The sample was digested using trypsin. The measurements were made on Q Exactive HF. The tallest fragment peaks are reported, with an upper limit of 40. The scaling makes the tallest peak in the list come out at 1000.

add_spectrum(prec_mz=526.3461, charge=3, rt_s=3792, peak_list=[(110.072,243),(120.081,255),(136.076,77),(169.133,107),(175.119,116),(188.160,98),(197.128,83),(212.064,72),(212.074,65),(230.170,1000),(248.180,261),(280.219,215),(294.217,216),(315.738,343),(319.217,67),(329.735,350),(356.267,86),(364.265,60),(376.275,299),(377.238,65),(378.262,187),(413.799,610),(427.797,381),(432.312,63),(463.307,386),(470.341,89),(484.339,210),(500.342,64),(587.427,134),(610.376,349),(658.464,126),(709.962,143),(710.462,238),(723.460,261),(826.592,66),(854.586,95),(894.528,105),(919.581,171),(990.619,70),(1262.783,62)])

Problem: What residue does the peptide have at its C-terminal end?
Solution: Lysine, written K.

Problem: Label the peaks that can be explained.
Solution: y1 = 376.275; y2 = 463.307; y3 = 610.376; y4 = 723.460; y6 = 919.581; y7 = 990.619; b1 = 587.427; b1^2 = 294.217; b2 = 658.464; b2^2 = 329.735; b3^2 = 378.262; b4 = 854.586; b4^2 = 427.797; b5^2 = 484.339; a4 = 826.592; internal PV-CO = 169.133; internal PV = 197.128; imm. F = 120.081; tag ion = 230.170

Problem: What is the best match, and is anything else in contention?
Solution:
- (+229.16)-K(+229.16)APVLFSK(+229.16) [99%]

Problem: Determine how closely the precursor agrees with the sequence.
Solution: Since the calculated m/z is 526.3513, the error works out to -9.9 ppm.

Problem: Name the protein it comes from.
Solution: NAD(P) transhydrogenase, mitochondrial (NNT, A0A3Q2HMT7), residues 326 to 333.

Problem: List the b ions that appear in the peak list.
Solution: b1, b2, b3, b4 and b5.

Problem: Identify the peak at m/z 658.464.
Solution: The annotation at m/z 658.464 is b2, which stands for the first 2 residues (KA), charge 1+.